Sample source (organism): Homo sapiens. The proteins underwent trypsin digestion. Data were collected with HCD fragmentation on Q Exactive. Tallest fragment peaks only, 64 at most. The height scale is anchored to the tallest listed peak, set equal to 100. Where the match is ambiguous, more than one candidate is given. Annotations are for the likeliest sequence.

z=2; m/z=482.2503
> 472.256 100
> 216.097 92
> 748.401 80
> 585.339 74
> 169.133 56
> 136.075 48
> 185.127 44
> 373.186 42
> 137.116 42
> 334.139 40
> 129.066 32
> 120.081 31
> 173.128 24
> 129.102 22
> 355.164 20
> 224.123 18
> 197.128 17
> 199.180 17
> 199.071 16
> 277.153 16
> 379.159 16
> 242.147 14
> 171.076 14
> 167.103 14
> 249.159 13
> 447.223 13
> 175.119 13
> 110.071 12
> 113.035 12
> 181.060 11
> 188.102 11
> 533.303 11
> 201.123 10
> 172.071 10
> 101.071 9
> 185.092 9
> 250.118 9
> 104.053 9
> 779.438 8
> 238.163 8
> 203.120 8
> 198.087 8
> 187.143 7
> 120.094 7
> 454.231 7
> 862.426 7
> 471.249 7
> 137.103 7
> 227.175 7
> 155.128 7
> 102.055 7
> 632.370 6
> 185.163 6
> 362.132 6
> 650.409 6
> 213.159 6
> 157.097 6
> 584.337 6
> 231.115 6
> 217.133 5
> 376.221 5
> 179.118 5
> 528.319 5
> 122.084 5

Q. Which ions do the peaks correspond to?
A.
185.127 y1 +R[Label:13C(6)15N(4)]
242.147 y2 +G
373.186 y3 +M
472.256 y4 +V
585.339 y5 +L
748.401 y6 +Y
216.097 b2 +TN
379.159 b3 +Y
198.087 b2-H2O
199.071 b2-NH3
362.132 b3-NH3
188.102 a2
185.163 int(LV-CO)
203.120 int(VM-CO)
213.159 int(LV)
231.115 int(VM)
249.159 int(YL-CO)
277.153 int(YL)
376.221 int(YLV)
104.053 imm. M
136.075 imm. Y

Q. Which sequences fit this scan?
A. TNYLVMGR[Label:13C(6)15N(4)]
Match confidence: near certain, 99%